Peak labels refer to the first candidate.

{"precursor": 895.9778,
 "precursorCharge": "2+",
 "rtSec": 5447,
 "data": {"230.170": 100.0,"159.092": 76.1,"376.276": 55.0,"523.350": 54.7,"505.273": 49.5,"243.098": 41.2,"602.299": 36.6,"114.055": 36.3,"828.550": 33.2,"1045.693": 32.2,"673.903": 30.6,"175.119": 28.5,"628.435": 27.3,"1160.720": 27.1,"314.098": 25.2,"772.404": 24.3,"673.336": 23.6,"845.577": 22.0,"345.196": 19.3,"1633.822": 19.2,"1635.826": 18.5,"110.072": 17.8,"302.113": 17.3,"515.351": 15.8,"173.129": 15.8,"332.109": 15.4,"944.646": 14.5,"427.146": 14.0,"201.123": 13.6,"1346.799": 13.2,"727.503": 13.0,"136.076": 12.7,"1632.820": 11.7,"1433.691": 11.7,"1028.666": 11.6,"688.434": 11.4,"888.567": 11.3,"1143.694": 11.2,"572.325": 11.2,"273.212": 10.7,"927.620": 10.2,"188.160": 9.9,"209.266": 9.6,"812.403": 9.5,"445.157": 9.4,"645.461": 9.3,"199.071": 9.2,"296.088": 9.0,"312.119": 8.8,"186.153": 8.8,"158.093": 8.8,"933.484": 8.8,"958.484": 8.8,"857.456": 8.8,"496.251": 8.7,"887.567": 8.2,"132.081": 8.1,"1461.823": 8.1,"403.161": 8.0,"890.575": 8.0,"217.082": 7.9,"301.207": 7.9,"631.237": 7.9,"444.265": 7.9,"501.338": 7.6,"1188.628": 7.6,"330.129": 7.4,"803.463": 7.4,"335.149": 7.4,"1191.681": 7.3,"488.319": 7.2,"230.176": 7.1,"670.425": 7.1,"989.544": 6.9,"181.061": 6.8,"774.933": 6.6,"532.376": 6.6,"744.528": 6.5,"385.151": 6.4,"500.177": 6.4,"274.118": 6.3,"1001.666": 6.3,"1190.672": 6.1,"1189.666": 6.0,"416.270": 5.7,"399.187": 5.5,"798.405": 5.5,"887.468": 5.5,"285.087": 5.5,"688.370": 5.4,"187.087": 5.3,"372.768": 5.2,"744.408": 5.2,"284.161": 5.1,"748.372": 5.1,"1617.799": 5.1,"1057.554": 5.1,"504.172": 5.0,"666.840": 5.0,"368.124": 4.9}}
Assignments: y1 (376.276) | y2 (532.376) | y3 (645.461) | y4 (744.528) | y5 (845.577) | y6 (944.646) | y7 (1045.693) | y7^2 (523.350) | y8 (1160.720) | y9 (1346.799) | y9^2 (673.903) | y10 (1461.823) | y11^2 (774.933) | b1 (114.055) | b2 (243.098) | b3 (330.129) | b4 (445.157) | b5 (631.237) | y2-17 (515.351) | y3-17 (628.435) | y4-17 (727.503) | y5-17 (828.550) | y6-17 (927.620) | y7-17 (1028.666) | y8-17 (1143.694) | b3-18 (312.119) | b4-18 (427.146) | prec-17^2 (887.468) | int(TV-28) (173.129) | int(ES-18) (199.071) | int(TV) (201.123) | int(ES) (217.082) | int(DW-28) (274.118) | int(DW) (302.113) | int(ESD-18) (314.098) | int(ESD) (332.109) | int(WDT-18) (385.151) | int(WDT) (403.161) | int(SDWD) (504.172) | imm(W) (159.092) | tag ion (230.170)
Sequence: [+42.0106]-AESDWDTVTVLRK[+229.1629]
Reliability: 0.99
PTMs: acetylation on the N-terminus and a TMT 6/10/11-plex tag on K13
Elemental formula: C76[13C]4H128N19[15N]O26
Precursor mass error: -0.2 ppm
Bond coverage: 12 of 12
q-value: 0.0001
Protein match: Endothelial differentiation-related factor 1 (EDF1, O60869)
Residues: 2-14
Precursor neutral mass: 1789.941 Da
Order taken from the database: none

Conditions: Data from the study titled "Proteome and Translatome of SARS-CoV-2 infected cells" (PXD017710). Derived from Homo sapiens. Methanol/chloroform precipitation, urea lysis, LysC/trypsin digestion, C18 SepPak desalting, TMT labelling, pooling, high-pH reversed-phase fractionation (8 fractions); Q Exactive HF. Recorded for this sample: run type: fraction series; material: cells; fraction: 3. Proteins were proteolysed with trypsin. Instrument: Q Exactive HF (fragmentation by HCD).